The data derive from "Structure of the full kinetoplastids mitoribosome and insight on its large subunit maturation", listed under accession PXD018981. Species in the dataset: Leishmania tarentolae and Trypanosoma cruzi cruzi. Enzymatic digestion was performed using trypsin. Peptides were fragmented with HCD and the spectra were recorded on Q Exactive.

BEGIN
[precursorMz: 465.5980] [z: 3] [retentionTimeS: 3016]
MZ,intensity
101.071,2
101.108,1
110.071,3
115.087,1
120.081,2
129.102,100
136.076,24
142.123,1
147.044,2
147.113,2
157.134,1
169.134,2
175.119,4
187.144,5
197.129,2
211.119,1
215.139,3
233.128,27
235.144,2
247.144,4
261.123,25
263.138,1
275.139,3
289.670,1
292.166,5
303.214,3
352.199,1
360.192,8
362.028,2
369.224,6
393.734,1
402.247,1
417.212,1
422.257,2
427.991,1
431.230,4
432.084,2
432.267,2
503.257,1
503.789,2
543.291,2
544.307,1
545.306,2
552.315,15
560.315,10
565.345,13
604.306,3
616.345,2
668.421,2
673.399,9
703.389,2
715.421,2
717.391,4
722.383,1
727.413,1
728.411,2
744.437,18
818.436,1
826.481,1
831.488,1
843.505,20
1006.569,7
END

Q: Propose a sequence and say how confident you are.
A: YKPYVALQERK (prob. 99%)

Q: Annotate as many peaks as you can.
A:
101.071: immonium Q
101.108: immonium K
129.102: y1-H2O+
136.076: immonium Y
147.113: y1+
275.139: b2-NH3+
292.166: b2+
303.214: y2+
360.192: internal PYV
422.257: y7++
431.230: internal PYVA
503.789: y8++
543.291: y4-NH3+
552.315: y9++
560.315: y4+
673.399: y5+
722.383: b6+
727.413: y6-NH3+
744.437: y6+
826.481: y7-NH3+
843.505: y7+
1006.569: y8+

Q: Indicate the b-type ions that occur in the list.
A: b2 and b6.

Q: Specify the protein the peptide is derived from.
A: Uncharacterized protein (LtaPh_3637500, A0A640KV49, Leishmania tarentolae), residues 154 to 164; it is shared, with other genes numbering 3.